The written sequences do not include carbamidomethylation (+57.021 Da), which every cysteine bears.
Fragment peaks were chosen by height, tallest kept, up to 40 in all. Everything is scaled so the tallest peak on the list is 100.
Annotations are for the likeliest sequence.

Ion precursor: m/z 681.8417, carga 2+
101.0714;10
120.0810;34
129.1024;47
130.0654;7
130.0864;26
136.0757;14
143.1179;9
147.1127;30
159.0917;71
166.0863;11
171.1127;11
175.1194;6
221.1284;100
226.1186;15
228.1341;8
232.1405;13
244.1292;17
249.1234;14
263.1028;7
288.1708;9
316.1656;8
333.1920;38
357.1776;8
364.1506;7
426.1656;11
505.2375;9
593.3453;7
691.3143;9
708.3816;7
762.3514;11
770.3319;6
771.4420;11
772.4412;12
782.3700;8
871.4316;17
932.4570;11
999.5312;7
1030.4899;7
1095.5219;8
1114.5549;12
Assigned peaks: 147.11 y1+; 333.19 y2+; 593.35 y4+; 871.43 y6+; 999.53 y7+; 1114.55 y8+; 249.12 b2+; 364.15 b3+; 770.33 b6+; 1030.49 b8+; 129.10 y1-H2O+; 130.09 y1-NH3+; 316.17 y2-NH3+; 221.13 a2+; 244.13 DK internal; 263.10 FD internal; 426.17 YDF internal; 120.08 F immonium; 136.08 Y immonium; 159.09 W immonium
Candidate: TFDKYDFLWK (confidence 0.99)
Elemental formula: C68H91N13O17 | Precursor mass error: +2.4 ppm | Bond coverage: 6 of 9 | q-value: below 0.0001 | Protein: Dynein gamma chain, flagellar outer arm (ODA2, Q39575) | Location: 981-990 | Organism: Chlamydomonas reinhardtii | Order not fixed by the main ion series: T1-F2, Y5-D6, F7-L8

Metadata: The sample derives from Chlamydomonas reinhardtii. Experimental condition: strain: 21gr (CC-1690, mt+); genotype: wild type; material: cilia. The sample was digested using trypsin. Instrument: Q Exactive HF, HCD.